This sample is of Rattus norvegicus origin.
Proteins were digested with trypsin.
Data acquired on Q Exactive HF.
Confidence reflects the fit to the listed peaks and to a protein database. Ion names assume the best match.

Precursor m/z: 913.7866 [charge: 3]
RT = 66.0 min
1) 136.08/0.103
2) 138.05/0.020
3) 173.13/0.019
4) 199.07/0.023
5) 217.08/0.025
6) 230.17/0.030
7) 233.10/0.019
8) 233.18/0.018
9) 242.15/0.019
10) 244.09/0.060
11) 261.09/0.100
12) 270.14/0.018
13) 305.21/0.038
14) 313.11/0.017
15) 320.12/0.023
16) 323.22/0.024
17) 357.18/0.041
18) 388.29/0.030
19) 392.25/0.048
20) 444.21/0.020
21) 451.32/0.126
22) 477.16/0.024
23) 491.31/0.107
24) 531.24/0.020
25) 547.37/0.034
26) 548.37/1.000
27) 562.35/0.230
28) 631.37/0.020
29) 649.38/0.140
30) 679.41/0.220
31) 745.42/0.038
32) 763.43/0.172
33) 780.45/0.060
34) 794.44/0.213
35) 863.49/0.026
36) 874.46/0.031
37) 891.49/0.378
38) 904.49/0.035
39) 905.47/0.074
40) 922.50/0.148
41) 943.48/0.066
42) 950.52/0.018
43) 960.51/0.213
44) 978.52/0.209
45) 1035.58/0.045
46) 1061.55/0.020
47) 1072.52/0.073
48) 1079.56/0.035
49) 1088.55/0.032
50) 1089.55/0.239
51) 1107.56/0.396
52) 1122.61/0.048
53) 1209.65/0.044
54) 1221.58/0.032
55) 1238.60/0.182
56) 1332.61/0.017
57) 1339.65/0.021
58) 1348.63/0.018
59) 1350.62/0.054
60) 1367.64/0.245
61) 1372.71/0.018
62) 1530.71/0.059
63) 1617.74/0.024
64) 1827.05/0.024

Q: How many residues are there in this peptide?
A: Residue count: 19.

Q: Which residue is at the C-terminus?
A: That is lysine (K).

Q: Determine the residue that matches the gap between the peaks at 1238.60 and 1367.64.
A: The observed gap, 129.04, agrees with the residue mass of glutamate (E), 129.04.

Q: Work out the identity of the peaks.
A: imm(Y) = 136.08; int SE-H2O = 199.07; int SE = 217.08; int EM-CO = 233.10; int LQ = 242.15; int QD = 244.09; int EM = 261.09; tag ion = 305.21; int LQD = 357.18; b1 = 392.25; int SLQD = 444.21; y1 = 451.32; int SEME = 477.16; b2 = 491.31; y2 = 548.37; b3 = 562.35; b4-H2O = 631.37; b4 = 649.38; y3 = 679.41; b5-H2O = 745.42; b5 = 763.43; y4 = 794.44; a6 = 863.49; b6-NH3 = 874.46; b6 = 891.49; y5-H2O = 904.49; y5-NH3 = 905.47; y5 = 922.50; a7 = 950.52; b7-H2O = 960.51; b7 = 978.52; y6 = 1035.58; a8 = 1079.56; b8-H2O = 1089.55; b8 = 1107.56; y7 = 1122.61; y8 = 1209.65; b9-NH3 = 1221.58; b9 = 1238.60; a10 = 1339.65; b10-NH3 = 1350.62; b10 = 1367.64; y9 = 1372.71; b11 = 1530.71; b12 = 1617.74

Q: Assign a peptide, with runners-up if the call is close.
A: [TMTpro]-SVASNQSEMEYSSLQDMPK[TMTpro]
Est. probability: 99%

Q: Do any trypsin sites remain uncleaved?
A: No, none.

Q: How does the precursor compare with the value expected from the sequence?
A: With a calculated m/z of 913.7869, the error comes to -0.3 ppm.

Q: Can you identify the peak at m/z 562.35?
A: The signal at m/z 562.35 is annotated b3: the first 3 residues (SVA), charge 1+.